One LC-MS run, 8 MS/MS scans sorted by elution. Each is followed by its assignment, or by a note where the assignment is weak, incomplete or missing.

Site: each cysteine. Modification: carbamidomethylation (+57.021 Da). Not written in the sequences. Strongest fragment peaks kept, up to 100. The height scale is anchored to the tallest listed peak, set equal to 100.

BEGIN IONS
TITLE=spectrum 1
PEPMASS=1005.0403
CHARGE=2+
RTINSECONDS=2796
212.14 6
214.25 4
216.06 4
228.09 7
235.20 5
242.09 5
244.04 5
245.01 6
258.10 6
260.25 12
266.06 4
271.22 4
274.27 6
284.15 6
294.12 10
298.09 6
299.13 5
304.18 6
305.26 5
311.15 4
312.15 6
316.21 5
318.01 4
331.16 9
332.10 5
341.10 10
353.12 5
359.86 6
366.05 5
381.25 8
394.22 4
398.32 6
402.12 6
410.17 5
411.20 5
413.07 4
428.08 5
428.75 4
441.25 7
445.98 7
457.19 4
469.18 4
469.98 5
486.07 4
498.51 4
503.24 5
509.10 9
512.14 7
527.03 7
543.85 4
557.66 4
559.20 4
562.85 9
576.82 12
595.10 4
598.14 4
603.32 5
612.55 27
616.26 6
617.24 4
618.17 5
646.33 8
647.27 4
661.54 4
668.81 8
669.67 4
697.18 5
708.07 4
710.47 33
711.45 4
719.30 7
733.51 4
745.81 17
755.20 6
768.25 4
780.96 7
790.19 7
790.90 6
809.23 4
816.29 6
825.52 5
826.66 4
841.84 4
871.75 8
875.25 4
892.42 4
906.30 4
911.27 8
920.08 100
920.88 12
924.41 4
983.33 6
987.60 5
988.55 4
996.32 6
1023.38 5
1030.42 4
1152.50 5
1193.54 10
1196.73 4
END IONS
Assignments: 260.25: y2 +IK | 331.16: y3 +A | 402.12: y4 +A | 503.24: y5 +T | 616.26: y6 +L | 871.75: y16++ | 920.08: y17++ +P | 242.09: y2-H2O | 1193.54: y11 or b11
Suggested sequence: AVPPVSQHYVDEALTAAIK (confidence 98%)
Calculated mass: 2008.0629 Da
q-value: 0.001
Species: Bacillus subtilis

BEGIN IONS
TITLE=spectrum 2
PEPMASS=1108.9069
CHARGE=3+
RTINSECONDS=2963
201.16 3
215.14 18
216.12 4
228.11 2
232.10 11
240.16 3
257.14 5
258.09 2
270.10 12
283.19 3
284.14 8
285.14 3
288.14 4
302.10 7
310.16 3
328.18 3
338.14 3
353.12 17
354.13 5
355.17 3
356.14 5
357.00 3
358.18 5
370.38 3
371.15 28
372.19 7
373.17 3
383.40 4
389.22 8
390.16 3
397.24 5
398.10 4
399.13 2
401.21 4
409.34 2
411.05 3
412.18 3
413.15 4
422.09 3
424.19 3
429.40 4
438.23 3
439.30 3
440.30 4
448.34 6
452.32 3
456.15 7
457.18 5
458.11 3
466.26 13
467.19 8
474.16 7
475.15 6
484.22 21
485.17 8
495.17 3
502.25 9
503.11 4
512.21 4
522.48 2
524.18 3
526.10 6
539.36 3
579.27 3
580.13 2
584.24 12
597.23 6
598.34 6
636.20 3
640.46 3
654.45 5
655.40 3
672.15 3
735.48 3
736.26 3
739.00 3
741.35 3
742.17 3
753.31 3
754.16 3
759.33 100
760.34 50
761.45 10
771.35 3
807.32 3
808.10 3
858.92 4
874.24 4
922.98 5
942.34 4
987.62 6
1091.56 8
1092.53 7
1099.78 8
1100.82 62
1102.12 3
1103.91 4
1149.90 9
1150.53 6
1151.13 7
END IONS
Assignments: 232.10: y2 +GR | 759.33: y7 | 1099.78: y19++ | 1149.90: y20++ +V | 215.14: b2 +TL | 302.10: b3 +S | 389.22: b4 +S | 502.25: b5 +I | 771.35: b8 +IGV | 284.14: b3-H2O | 371.15: b4-H2O | 484.22: b5-H2O | 372.19: b4-H2O isotope | 390.16: b4 isotope | 485.17: b5-H2O isotope | 503.11: b5 isotope | 760.34: y7 isotope
Suggested sequence: TLSSIIGVQQVPEEETHRYGIIDPLTSEGR (confidence 99%)
Calculated mass: 3323.6997 Da
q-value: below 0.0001
Species: Bacillus subtilis

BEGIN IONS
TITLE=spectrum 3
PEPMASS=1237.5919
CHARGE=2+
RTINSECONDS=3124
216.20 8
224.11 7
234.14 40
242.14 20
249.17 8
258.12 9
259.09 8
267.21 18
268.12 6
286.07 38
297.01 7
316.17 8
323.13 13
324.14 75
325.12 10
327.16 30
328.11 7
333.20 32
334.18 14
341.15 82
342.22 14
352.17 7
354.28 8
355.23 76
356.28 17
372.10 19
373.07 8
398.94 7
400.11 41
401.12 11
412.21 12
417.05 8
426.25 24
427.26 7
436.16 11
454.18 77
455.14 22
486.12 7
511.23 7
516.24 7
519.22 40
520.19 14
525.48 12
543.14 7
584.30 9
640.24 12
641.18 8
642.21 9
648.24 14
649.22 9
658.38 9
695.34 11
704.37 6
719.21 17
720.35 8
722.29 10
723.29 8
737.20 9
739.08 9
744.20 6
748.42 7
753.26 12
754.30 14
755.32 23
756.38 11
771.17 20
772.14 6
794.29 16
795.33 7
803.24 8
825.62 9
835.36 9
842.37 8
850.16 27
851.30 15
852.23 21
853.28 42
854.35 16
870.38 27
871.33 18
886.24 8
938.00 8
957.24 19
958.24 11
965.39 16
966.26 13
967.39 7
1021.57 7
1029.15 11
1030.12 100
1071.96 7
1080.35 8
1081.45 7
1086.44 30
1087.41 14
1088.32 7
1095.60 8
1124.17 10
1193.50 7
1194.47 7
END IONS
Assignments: 234.14: y2 +SK | 333.20: y3 +V | 519.22: y4 +W | 648.24: y5 +E | 965.39: y8 +DMA | 1080.35: y9 +D | 1193.50: y10 +L | 286.07: b4 | 417.05: b5 +M | 771.17: b9 | 870.38: b10 +V | 967.39: b11 +P | 316.17: y3-NH3 | 400.11: b5-NH3 | 640.24: b8-H2O | 753.26: b9-H2O | 754.30: b9-NH3 | 853.28: b10-NH3 | 1021.57: b12-NH3 | 258.12: a4 | 486.12: a6 | 842.37: a10 | 719.21: y6 or y12++ | 401.12: b5-NH3 isotope | 520.19: y4 isotope | 772.14: b9 isotope | 854.35: b10-NH3 isotope | 871.33: b10 isotope | 1081.45: y9 isotope
Suggested sequence: GGNGMPSGLVPADKLDDMAEWVSK (confidence 99%)
Calculated mass: 2473.1617 Da
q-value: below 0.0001
Species: Bacillus subtilis

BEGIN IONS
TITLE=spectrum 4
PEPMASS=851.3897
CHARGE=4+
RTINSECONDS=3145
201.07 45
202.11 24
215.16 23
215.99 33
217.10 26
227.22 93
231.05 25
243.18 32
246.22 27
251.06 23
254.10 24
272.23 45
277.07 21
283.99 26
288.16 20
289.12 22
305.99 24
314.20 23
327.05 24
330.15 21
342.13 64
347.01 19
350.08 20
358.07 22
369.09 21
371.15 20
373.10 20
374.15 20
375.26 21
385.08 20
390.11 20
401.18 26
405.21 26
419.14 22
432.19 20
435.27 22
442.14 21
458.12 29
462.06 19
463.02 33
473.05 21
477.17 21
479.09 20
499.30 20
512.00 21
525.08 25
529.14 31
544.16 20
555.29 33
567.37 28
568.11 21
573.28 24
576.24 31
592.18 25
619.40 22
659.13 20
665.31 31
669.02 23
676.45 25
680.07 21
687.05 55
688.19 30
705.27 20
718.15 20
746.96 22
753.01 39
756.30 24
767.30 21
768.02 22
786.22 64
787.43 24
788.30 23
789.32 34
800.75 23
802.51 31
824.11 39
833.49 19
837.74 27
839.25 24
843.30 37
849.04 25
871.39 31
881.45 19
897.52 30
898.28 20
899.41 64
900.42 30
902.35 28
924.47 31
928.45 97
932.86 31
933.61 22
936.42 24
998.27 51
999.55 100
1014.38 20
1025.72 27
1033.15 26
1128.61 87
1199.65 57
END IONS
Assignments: 371.15: y3 +HSK | 458.12: y4 +S | 573.28: y5 +D | 687.05: y6 +N | 786.22: y7 +V | 899.41: y8 +L | 998.27: y9 +V | 824.11: y15++ | 897.52: y16++ +F | 932.86: y17++ +A | 665.31: y18+++ +E | 1033.15: y19++ +A | 227.22: b2 +LI | 358.07: b3 +M | 902.35: b8 | 330.15: a3 | 688.19: y6 isotope | 900.42: y8 isotope
Suggested sequence: LIMTEEANYCIAEAFNSGCTEVLVNDSHSK (confidence 99%)
Calculated mass: 3401.5214 Da
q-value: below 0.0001
Species: Bacillus subtilis

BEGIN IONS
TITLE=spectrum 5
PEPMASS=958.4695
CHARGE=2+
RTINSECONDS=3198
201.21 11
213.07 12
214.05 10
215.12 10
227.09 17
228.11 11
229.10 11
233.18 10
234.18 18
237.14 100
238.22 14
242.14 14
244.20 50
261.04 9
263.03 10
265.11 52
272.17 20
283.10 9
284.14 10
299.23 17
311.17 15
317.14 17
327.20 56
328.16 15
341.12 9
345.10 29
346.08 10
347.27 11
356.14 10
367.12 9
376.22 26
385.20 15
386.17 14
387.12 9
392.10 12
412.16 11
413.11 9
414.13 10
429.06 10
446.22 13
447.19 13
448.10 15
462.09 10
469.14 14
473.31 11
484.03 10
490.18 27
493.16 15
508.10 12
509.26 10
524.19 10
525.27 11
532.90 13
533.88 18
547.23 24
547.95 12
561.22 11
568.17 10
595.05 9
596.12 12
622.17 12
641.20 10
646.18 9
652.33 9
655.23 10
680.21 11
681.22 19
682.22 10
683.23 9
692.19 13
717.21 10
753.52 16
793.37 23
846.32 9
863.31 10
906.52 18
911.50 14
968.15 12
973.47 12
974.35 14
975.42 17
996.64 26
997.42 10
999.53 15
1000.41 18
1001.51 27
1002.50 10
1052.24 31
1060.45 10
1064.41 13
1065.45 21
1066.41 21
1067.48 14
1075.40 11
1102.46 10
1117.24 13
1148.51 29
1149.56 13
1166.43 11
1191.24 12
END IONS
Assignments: 234.18: y2 +SK | 347.27: y3 +L | 793.37: y7 | 906.52: y8 +L | 1148.51: y10 +NQ | 244.20: b2 +DQ | 345.10: b3 +T | 655.23: b5 +YF | 227.09: b2-NH3 | 327.20: b3-H2O | 490.18: b4-H2O | 317.14: a3 | 1149.56: y10 isotope
Suggested sequence: DQTYFLNQLTEDTLSK (confidence 99%)
Calculated mass: 1914.9211 Da
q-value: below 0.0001
Species: Bacillus subtilis

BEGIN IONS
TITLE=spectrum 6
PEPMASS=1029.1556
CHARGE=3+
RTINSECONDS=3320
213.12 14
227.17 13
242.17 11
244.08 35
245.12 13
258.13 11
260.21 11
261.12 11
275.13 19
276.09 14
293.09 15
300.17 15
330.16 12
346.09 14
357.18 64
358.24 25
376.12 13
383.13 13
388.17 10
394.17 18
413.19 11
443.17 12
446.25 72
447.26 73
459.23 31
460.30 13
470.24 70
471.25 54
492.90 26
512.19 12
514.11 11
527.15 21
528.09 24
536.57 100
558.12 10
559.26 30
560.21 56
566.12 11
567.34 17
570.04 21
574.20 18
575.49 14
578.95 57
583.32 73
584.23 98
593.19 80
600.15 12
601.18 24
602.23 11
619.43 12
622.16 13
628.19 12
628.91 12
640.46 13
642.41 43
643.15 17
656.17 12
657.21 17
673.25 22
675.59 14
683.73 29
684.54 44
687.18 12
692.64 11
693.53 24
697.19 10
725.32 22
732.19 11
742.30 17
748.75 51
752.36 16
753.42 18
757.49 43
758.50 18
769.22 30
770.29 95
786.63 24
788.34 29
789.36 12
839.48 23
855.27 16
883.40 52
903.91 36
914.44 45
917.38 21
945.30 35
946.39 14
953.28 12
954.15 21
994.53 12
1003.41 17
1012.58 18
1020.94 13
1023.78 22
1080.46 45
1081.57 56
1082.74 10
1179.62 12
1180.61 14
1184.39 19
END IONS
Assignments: 275.13: y2 +KK | 388.17: y3 +L | 459.23: y4 +A | 574.20: y5 +D | 788.34: y7 +TL | 917.38: y8 +E | 1080.46: y9 +Y | 1179.62: y10 +V | 601.18: b5 | 732.19: b6 +M | 492.90: b8++ +HD | 536.57: b9++ +S | 1184.39: b10 +L | 642.41: b11++ +V | 757.49: b13++ +TE | 954.15: b16++ +YET | 1003.41: b17++ +V | 602.23: b5 isotope | 789.36: y7 isotope
Suggested sequence: AYNHDMHDSLVTEYETVYETLDALKK (confidence 99%)
Calculated mass: 3084.4386 Da
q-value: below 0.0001
Species: Bacillus subtilis

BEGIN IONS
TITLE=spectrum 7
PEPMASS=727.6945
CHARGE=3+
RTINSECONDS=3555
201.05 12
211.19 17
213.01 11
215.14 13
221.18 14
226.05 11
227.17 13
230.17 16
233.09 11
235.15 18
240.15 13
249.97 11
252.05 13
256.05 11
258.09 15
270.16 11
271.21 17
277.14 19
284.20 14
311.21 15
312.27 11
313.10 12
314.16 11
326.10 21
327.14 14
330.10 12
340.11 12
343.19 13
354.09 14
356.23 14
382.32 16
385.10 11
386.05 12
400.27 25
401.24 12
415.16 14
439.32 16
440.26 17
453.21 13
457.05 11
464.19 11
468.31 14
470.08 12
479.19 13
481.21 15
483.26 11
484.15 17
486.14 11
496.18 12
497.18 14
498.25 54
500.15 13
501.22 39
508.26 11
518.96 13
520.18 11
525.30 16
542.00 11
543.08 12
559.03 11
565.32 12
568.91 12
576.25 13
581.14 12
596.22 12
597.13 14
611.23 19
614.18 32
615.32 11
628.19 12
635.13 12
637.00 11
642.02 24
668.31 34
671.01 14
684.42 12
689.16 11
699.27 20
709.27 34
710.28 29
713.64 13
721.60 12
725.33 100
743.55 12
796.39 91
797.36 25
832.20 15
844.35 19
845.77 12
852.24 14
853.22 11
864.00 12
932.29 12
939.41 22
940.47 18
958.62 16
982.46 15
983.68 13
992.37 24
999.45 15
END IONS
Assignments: 498.25: y4 | 611.23: y5 +I | 668.31: y6 +G | 725.33: y7 +G | 796.39: y8 +A | 982.46: y10 +SV | 689.16: b6 | 852.24: b7 +Y | 481.21: y4-NH3 | 559.03: b5-NH3 | 797.36: y8 isotope
Suggested sequence: ENGCDIYFEASVAGGIPILR (confidence 99%)
Calculated mass: 2180.0572 Da
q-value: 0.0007
Species: Bacillus subtilis

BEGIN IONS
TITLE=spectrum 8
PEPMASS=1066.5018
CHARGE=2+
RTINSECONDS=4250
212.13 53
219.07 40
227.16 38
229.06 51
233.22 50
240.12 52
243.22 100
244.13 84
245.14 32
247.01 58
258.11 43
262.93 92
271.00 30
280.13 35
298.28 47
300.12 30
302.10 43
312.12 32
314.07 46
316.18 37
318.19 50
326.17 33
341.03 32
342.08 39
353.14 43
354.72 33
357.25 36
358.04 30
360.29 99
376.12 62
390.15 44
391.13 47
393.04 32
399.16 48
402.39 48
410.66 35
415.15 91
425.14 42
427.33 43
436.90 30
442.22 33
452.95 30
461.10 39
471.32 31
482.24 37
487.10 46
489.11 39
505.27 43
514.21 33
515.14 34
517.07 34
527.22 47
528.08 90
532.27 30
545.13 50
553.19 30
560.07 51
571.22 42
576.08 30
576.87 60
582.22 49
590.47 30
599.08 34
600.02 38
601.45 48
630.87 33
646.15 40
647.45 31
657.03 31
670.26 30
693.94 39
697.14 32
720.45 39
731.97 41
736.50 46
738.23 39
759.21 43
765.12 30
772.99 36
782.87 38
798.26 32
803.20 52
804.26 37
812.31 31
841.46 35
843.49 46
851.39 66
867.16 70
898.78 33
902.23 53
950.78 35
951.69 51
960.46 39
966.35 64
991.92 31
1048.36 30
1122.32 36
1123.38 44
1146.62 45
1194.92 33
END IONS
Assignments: 393.04: y3 +AM[Oxidation]R | 867.16: y7 | 966.35: y8 +V | 247.01: b2 +DM | 489.11: b4 +LE | 560.07: b5 +A | 851.39: b7 +YQ | 219.07: a2 | 532.27: a5
Suggested sequence: DMLEAYQAMLVMTELAM[Oxidation]R (confidence 60%); else DM[Oxidation]LEAYQAMLVMTELAMR (confidence 15%); else DMLEAYQAM[Oxidation]LVMTELAMR (confidence 10%); else none of these (confidence 15%)
Positional isomers that this scan does not fully resolve.
Species: Bacillus subtilis

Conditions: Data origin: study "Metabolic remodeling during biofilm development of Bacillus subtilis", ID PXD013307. Sample source (organism): Bacillus subtilis subsp. subtilis NCIB 3610 = ATCC 6051 = DSM 10. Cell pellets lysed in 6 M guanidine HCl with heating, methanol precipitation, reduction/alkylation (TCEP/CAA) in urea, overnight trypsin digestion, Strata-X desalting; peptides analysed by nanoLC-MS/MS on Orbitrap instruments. Experimental condition: strain: NCIB 3610; material: pellicle biofilm cells; time: 28 h. The proteins were cleaved with trypsin. Fragmentation was carried out by HCD. Fragments were measured at unit resolution, so match them within 0.5 m/z.